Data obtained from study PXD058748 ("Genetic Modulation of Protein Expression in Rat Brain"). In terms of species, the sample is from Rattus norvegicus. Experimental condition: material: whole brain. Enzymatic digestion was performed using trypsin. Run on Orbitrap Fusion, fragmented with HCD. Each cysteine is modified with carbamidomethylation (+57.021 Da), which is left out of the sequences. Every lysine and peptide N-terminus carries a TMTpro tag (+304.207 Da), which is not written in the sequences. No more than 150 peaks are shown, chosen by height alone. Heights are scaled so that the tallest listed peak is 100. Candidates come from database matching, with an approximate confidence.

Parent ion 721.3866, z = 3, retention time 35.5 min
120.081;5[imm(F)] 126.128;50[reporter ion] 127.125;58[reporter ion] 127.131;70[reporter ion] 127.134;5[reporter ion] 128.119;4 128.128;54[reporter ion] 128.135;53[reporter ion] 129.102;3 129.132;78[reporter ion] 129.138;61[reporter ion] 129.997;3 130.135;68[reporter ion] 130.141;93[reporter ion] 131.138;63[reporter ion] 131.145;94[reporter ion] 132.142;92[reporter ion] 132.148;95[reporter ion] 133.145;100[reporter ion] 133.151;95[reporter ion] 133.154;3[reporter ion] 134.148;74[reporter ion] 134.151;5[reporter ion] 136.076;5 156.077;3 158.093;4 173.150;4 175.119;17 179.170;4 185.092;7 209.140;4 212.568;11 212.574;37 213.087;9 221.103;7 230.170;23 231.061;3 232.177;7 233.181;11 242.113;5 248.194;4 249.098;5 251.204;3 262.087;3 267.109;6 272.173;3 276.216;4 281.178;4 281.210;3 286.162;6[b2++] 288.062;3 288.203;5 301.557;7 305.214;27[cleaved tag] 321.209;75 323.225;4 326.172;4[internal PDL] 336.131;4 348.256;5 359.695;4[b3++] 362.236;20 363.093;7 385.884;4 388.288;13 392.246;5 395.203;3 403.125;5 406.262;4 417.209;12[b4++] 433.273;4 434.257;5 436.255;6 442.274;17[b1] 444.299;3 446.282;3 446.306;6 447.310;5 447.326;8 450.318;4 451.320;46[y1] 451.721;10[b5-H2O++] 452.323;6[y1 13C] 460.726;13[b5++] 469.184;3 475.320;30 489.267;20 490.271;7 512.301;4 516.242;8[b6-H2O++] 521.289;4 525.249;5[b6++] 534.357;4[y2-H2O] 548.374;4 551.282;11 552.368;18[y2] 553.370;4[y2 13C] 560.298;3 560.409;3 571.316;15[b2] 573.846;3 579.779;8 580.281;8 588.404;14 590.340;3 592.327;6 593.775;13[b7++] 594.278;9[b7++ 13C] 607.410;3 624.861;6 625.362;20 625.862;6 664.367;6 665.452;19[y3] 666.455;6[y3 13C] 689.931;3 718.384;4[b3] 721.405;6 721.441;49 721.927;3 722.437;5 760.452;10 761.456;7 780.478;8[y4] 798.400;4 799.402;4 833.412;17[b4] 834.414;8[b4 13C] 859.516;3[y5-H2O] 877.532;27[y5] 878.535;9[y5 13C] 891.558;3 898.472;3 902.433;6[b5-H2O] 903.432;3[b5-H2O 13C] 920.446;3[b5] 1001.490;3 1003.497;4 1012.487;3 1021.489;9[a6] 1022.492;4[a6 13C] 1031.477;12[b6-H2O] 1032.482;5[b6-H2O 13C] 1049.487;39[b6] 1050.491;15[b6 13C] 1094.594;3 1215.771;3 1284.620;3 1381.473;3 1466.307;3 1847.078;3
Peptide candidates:
* HEFDSEHVPDLTK | 99%
Modified residues: only the fixed ones
Chemical formula: C84[13C]14H150N20[15N]4O30
Monoisotopic mass: 2161.1301 Da
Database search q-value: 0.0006
Precursor neutral mass: 2161.138 Da